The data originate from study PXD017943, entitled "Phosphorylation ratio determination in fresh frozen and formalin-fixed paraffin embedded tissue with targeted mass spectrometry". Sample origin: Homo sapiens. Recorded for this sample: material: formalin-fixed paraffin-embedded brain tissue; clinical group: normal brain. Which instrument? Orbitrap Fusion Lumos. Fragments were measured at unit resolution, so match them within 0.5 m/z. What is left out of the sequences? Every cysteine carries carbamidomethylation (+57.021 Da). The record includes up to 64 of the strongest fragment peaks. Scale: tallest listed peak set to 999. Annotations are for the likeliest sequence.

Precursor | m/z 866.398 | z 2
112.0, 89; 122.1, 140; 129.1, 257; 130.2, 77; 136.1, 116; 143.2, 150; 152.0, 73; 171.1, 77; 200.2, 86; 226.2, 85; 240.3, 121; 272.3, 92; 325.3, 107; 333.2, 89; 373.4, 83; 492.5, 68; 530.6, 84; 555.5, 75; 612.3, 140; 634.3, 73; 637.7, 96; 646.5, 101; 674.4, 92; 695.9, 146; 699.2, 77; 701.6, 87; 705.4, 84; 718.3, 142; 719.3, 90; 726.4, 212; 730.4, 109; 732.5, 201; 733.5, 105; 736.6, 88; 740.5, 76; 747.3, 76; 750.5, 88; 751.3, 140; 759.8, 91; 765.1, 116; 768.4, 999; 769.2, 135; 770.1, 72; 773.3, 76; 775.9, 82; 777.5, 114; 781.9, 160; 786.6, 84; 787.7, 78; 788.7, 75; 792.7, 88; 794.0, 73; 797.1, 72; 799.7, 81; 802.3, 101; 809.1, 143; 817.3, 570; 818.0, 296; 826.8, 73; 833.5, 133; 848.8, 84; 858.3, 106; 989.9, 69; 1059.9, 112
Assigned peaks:
333.2 → y3 +GEK
718.3 → y6 +EKK
833.5 → y7 +D
530.6 → y9++ +PE
171.1 → b2 +AV
272.3 → b3 +T
129.1 → y1-H2O
646.5 → y11-H3PO4++
325.3 → b4-H2O
143.2 → a2
817.3 → parent-H3PO4++
136.1 → imm(Y)
Peptide call: AVTAYS(+79.97)PEDEKKGEK, 98%
Share of listed intensity explained: 23%
Residues whose order the peaks leave open: A1-V2, A4-S6, P7-E8, E10-K12, G13-K15